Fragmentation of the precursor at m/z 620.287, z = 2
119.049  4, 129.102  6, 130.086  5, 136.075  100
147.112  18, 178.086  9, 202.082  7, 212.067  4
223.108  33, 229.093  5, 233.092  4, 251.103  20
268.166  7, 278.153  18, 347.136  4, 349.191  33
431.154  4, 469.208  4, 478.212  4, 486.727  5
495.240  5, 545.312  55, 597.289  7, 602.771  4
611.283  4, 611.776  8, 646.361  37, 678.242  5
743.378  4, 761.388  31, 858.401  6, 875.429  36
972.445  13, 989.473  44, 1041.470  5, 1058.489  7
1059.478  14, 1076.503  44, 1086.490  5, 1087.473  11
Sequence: YSNNDTPVAMK
Certainty: 0.99
Modifications: none
Formula: C52H82N14O19S
Calculated mass: 1238.5601 Da
Explained intensity: 91%
Cleavage: one end was not made by the enzyme
Stretches of unproven order: P7-V8
Identified fragments: y1-H2O (129.102); y1-NH3 (130.086); immonium Y (136.075); y1 (147.112); int(SN) (202.082); a2 (223.108); int(NN) (229.093); b2-H2O (233.092); b2 (251.103); int(PVA) (268.166); y2 (278.153); b3-H2O (347.136); y3 (349.191); int(SNND) (431.154); y9-NH3²⁺ (486.727); y9²⁺ (495.240); y5 (545.312); precursor-H2O²⁺ (611.283); precursor-NH3²⁺ (611.776); y6 (646.361); b6-NH3 (678.242); y7-H2O (743.378); y7 (761.388); y8-NH3 (858.401); y8 (875.429); y9-NH3 (972.445); y9 (989.473); y10-H2O (1058.489); y10-NH3 (1059.478); y10 (1076.503)

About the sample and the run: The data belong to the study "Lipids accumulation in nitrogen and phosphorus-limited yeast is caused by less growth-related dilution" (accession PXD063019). The study's record names Yarrowia lipolytica and Rhodotorula toruloides. Sample details: strain: IFO0880; material: cells; method: label-free data-dependent acquisition, Orbitrap Fusion Lumos. Digested with trypsin. Fragmentation type: HCD.